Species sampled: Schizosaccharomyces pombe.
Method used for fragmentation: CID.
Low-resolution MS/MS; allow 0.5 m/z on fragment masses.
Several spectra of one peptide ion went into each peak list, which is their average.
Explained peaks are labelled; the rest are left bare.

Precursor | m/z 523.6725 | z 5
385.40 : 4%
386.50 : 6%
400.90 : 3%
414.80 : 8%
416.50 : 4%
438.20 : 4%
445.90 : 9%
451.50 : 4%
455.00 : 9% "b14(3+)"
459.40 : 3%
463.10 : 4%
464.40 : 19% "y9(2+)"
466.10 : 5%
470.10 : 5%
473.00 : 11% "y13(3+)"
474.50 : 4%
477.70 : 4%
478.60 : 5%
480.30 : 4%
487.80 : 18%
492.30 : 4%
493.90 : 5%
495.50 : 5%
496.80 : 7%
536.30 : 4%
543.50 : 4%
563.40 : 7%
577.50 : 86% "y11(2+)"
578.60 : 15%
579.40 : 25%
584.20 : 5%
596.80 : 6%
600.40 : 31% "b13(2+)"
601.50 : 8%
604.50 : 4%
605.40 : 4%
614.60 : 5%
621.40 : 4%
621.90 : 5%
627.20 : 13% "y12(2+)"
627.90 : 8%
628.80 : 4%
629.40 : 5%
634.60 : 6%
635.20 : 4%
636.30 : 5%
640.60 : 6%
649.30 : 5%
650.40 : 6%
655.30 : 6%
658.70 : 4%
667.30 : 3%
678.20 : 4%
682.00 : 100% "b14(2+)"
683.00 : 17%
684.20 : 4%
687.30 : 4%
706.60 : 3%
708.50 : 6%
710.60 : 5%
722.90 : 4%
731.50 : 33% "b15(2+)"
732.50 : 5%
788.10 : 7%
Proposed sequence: AGDRGALGRSSGNYVIIVGHDVDTGK, 0.90
PTMs: none | Theoretical neutral mass: 2613.3259 Da | Intensity explained: 48% | Order not shown by the fragments: A1-N13, V18-K26